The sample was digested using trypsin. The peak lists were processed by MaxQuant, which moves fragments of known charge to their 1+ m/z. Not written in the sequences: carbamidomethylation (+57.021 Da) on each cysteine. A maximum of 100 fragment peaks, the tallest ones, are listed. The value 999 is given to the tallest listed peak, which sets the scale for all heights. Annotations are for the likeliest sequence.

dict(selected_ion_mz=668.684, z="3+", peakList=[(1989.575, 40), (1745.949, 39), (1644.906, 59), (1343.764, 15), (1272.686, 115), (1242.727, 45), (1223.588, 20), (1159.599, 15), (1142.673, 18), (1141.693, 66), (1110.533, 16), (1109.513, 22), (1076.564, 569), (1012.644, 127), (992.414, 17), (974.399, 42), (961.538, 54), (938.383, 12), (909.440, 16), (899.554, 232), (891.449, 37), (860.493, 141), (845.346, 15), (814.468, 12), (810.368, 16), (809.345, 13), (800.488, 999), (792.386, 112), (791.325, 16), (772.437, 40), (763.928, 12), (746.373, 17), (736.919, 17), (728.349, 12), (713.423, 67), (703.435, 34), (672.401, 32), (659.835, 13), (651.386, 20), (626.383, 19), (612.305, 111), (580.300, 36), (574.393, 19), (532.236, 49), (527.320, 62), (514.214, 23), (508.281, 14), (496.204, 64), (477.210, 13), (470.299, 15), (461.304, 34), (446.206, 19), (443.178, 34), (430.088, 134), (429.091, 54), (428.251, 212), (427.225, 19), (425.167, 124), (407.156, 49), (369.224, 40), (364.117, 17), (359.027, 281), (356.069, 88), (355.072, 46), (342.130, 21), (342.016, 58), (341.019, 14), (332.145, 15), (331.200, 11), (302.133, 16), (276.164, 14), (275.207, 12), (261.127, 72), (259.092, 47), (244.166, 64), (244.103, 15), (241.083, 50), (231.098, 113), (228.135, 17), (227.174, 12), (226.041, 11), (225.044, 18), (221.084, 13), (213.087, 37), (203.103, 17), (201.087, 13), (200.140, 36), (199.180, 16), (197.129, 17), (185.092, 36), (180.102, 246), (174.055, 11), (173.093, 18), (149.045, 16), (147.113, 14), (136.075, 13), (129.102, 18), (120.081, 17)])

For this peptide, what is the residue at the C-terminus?
It is lysine (K).

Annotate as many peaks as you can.
147.113 y1
275.207 y2
461.304 y4
574.393 y5
703.435 y6
800.488 y7
899.554 y8
1012.644 y9
1141.693 y10
1242.727 y11
1343.764 y12
672.401 y12++
736.919 y13++
772.437 y14++
1644.906 y15
1745.949 y16
259.092 b2
992.414 b9
129.102 y1-H2O
763.928 y14-NH3++
241.083 b2-H2O
342.130 b3-H2O
443.178 b4-H2O
514.214 b5-H2O
845.346 b8-H2O
974.399 b9-H2O
231.098 a2
332.145 a3
302.133 internal-TAE

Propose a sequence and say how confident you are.
EETTAETTEIVPEISVKK - almost certain, 99%

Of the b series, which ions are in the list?
b2 and b9.

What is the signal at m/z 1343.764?
Identity of m/z 1343.764: y12 - the last 12 residues (TTEIVPEISVKK), charge 1+.